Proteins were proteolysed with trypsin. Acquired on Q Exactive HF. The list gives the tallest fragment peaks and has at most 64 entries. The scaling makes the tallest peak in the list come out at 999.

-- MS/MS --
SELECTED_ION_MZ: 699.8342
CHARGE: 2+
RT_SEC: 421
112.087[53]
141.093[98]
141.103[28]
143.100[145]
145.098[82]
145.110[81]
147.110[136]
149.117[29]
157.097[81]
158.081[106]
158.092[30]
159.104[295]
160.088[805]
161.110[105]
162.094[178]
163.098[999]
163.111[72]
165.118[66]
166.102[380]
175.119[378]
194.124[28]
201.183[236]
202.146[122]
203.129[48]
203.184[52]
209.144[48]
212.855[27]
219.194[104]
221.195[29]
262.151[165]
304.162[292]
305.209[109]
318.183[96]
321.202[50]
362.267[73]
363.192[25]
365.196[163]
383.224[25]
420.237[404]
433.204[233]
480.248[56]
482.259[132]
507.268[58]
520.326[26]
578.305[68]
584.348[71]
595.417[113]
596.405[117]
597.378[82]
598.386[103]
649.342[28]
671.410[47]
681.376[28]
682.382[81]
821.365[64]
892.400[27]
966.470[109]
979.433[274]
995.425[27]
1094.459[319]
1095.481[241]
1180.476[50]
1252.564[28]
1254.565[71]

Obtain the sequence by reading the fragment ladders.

Precursor at m/z 699.8342 and 2+, hence neutral mass 1397.654 Da.

y ions: C-terminus first, starting mass water plus a proton (19.018):
y1 175.119: +156.101 = R
y2 304.162: +129.043 = E
y3 433.204: +129.042 = E
y ion 821.365: +388.161 = a gap that this step does not resolve
y ion 892.400: +71.035 = A
y ion 979.433: +87.033 = S
Interval from the last y ion to the full peptide (MH+): 419.23 = D with the terminal +304.21

In the b series, reading runs from the N-terminus and begins at a proton (1.007):
b1 420.237: +419.230 = D with the terminal +304.21
b2 507.268: +87.031 = S
b3 578.305: +71.037 = A
b4 649.342: +71.037 = A
b ion 966.470: +317.128 = tentatively M + W, order unknown
(MH+ - H2O) less the final b ion: 414.18 = a gap that this step does not resolve

Combined: [+304.2054]-DSAA{317.128}EER. These steps give only the mass of each gap.

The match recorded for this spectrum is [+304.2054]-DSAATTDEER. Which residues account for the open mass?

TTD accounts for the 317.128 gap (calc. 317.122).
Its calculated mass is 1397.658 Da, and the precursor gives 1397.654.

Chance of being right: 99%
Fragment matches: immonium R-NH3 = 112.087, y1-NH3 = 158.092, y1 = 175.119, y2 = 304.162, b1 = 420.237, y3 = 433.204, b2 = 507.268, b3 = 578.305, b4 = 649.342, y7 = 821.365, y8 = 892.400, b7 = 966.470, y9 = 979.433